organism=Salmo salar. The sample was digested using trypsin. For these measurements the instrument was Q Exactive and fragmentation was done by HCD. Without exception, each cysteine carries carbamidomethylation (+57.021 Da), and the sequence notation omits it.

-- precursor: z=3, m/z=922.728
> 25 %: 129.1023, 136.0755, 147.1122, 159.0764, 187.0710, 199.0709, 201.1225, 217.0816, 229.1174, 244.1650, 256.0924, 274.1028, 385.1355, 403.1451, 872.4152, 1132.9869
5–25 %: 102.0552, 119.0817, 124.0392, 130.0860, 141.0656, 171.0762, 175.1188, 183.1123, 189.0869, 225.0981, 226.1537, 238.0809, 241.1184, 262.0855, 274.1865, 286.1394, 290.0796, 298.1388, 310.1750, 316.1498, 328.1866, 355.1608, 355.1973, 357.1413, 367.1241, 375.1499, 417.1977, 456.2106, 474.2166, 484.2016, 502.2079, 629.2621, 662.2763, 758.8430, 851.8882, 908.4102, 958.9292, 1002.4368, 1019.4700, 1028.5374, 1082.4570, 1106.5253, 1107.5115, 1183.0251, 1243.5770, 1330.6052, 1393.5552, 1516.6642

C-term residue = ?
K = lysine.

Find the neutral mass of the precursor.
2765.162 Da [(m/z − 1.00728) × 3].

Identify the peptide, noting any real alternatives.
GESEVTCSTNGQWSHSFPICEEPK
Confidence: secure

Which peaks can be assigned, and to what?
147.1122 (y1+ +K), 244.1650 (y2+ +P), 662.2763 (y5+ +CEE), 872.4152 (y7+ +PI), 1019.4700 (y8+ +F), 1106.5253 (y9+ +S), 1243.5770 (y10+ +H), 1330.6052 (y11+ +S), 1516.6642 (y12+ +W), 758.8430 (y12++), 908.4102 (y15++ +NGQ), 958.9292 (y16++ +T), 1002.4368 (y17++ +S), 1082.4570 (y18++ +C), 187.0710 (b2+ +GE), 274.1028 (b3+ +S), 403.1451 (b4+ +E), 502.2079 (b5+ +V), 1132.9869 (b20++), 129.1023 (y1-H2O+), 130.0860 (y1-NH3+), 226.1537 (y2-H2O+), 355.1973 (y3-H2O+), 256.0924 (b3-H2O+), 385.1355 (b4-H2O+), 484.2016 (b5-H2O+), 159.0764 (a2+), 375.1499 (a4+), 474.2166 (a5+), 171.0762 (int. ST-H2O), 183.1123 (int. VT-H2O), 189.0869 (int. ST), 199.0709 (int. ES-H2O), 201.1225 (int. VT), 217.0816 (int. ES), 225.0981 (int. SH), 229.1174 (int. EV), 262.0855 (int. TC), 290.0796 (int. CE), 298.1388 (int. SEV-H2O), 316.1498 (int. SEV), 417.1977 (int. SEVT), 629.2621 (int. PICEE), 102.0552 (Imm-E)

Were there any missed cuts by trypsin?
Missed sites: 0.

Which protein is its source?
Complement factor H (cfhl5, A0ABM3CBB4), residues 266 to 289.

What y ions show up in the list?
y1, y2, y5, y7, y8, y9, y10, y11, y12, y15, y16, y17 and y18.